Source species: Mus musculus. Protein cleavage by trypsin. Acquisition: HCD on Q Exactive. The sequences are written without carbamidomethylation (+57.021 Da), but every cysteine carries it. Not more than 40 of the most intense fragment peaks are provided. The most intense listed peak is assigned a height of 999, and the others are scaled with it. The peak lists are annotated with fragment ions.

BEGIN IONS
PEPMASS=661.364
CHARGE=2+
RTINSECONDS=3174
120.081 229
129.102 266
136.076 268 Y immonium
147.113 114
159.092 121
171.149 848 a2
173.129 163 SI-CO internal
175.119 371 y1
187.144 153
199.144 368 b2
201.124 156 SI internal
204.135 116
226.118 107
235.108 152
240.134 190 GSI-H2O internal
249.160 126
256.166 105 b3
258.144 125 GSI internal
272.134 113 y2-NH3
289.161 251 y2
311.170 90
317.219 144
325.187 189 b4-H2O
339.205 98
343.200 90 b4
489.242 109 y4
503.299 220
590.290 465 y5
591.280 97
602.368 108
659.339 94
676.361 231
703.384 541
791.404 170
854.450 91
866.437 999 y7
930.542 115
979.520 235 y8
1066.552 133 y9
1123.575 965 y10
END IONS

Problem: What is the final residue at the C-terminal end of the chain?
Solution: Arginine (R)

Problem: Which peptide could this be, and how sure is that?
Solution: VVGSIYITAENR
Match confidence: highly likely

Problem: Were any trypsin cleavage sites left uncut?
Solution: No, none.

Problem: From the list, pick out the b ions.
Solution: b2, b3 and b4.